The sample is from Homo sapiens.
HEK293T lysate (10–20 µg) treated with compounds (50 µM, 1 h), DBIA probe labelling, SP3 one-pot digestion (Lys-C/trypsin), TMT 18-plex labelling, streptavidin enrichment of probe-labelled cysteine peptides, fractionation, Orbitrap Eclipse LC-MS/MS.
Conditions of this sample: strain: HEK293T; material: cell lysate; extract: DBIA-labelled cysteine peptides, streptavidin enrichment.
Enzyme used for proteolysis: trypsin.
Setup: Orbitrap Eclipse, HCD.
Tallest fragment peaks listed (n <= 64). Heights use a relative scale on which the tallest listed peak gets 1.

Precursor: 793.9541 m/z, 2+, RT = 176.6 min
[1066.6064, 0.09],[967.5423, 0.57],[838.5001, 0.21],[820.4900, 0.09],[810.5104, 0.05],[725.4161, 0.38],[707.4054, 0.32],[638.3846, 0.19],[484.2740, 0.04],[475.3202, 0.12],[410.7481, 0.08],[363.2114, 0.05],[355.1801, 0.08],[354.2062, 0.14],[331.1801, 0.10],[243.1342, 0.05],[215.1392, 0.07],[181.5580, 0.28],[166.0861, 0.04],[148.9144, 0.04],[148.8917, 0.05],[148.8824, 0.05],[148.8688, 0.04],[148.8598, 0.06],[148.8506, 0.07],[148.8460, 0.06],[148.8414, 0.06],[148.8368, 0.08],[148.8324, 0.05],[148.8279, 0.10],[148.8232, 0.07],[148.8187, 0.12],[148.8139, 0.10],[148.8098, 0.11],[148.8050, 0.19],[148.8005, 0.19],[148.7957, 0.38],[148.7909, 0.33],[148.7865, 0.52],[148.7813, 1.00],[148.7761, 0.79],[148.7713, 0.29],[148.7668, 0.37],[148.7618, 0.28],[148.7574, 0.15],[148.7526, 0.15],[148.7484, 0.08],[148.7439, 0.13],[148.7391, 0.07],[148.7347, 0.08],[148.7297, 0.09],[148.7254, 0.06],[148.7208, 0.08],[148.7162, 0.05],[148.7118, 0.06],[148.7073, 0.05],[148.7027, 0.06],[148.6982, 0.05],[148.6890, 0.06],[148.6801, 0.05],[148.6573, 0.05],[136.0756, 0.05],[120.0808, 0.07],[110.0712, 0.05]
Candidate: [+304.2071]-GLYSIEVLELF
Chance of being right: 99%
Modified residues: a TMTpro tag on the N-terminus
Chemical formula: C70[13C]7H120N12[15N]2O21
Calculated mass: 1585.8928 Da
Share of listed intensity explained: 22%
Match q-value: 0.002
Protein's organism: Homo sapiens
Residues the ladder does not order: G1-L2, L8-L10
Identified fragments: 967.5423 [b6]; 725.4161 [b4]; 707.4054 [b4-H2O]; 838.5001 [b5]; 638.3846 [b3]; 475.3202 [b2]; 1066.6064 [b7]; 820.4900 [b5-H2O]; 120.0808 [imm. F]; 136.0756 [imm. Y]; 810.5104 [a5]; 166.0861 [y1]